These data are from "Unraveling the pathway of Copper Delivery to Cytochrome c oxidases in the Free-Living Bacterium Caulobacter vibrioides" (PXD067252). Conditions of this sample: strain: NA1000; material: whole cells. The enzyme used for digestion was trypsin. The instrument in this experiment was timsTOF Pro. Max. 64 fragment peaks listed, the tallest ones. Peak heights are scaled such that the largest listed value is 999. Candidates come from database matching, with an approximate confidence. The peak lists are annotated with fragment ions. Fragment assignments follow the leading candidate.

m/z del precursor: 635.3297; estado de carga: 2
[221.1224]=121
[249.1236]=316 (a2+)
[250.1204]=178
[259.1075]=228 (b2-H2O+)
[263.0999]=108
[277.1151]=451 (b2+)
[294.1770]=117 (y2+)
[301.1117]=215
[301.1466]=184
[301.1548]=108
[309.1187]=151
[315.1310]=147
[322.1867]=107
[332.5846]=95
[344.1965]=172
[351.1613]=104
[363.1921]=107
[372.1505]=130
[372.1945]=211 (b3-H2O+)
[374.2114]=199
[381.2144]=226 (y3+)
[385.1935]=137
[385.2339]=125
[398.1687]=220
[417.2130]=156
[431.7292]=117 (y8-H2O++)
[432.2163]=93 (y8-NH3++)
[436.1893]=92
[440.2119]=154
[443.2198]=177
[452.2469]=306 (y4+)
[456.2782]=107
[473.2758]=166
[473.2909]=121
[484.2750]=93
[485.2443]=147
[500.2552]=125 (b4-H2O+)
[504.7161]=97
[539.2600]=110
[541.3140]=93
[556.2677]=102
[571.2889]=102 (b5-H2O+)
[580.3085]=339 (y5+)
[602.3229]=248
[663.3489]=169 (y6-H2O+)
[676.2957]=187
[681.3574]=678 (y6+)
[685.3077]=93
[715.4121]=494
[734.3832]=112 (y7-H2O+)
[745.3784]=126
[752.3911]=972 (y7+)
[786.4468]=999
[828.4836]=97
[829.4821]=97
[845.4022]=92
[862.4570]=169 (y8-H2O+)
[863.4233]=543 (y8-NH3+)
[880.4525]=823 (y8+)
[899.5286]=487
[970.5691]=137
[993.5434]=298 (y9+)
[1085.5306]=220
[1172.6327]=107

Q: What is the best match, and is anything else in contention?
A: EFIQATQASFK [confident]
Likely also present: GDQALALEVAQR [z=2] - b3+ at 301.1117, b4+ at 372.1505, y3+ at 374.2114, y5+ at 602.3229, y6+ at 715.4121, y7+ at 786.4468, y8+ at 899.5286, y9+ at 970.5691